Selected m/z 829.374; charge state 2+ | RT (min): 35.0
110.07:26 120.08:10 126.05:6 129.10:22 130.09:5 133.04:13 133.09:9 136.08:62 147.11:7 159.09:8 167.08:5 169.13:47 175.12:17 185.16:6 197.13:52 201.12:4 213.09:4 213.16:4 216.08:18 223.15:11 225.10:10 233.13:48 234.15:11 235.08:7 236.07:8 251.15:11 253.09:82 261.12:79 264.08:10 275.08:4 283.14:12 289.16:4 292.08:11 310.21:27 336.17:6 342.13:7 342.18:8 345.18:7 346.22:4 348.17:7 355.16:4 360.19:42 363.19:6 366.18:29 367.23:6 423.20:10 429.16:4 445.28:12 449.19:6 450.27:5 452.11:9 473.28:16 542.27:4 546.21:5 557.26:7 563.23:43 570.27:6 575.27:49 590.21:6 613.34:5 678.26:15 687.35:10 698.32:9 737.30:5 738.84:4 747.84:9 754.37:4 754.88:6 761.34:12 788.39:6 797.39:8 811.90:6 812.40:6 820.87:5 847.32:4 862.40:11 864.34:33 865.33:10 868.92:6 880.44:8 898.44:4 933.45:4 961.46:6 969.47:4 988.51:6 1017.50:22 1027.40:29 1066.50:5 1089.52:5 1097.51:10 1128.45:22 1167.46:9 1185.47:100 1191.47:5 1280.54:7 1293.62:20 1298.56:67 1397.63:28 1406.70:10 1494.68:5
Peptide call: YPVLGTYWDNC[Carbamidomethyl]NR
Conf.: 99%
Mods: carbamidomethylation on C11
Elemental formula: C74H104N20O22S
Calculated mass: 1656.7355 Da
Matched intensity: 56%
Cleavages seen: 12 of 12
From protein: Tubulointerstitial nephritis antigen-like (TINAGL1, Q9GZM7)
Organism: Homo sapiens
Order not shown by the fragments: none
Assignments:
| m/z | ion |
|---|---|
| 133.04 | imm. C(cam) |
| 136.08 | imm. Y |
| 159.09 | imm. W |
| 169.13 | internal-PV-CO |
| 175.12 | y1 |
| 185.16 | internal-VL-CO |
| 197.13 | internal-PV |
| 213.16 | internal-VL |
| 233.13 | a2 |
| 261.12 | b2 |
| 275.08 | internal-NC[Carbamidomethyl] |
| 289.16 | y2 |
| 310.21 | internal-PVL |
| 342.18 | b3-H2O |
| 360.19 | b3 |
| 367.23 | internal-PVLG |
| 445.28 | a4 |
| 449.19 | y3 |
| 473.28 | b4 |
| 546.21 | y4-NH3 |
| 563.23 | y4 |
| 613.34 | b6-H2O |
| 678.26 | y5 |
| 738.84 | y12-H2O++ |
| 747.84 | y12++ |
| 847.32 | y6-NH3 |
| 864.34 | y6 |
| 1027.40 | y7 |
| 1128.45 | y8 |
| 1167.46 | y9-H2O |
| 1185.47 | y9 |
| 1280.54 | y10-H2O |
| 1298.56 | y10 |
| 1397.63 | y11 |
| 1494.68 | y12 |

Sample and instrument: organism=Homo sapiens. Spectra were acquired by HCD fragmentation.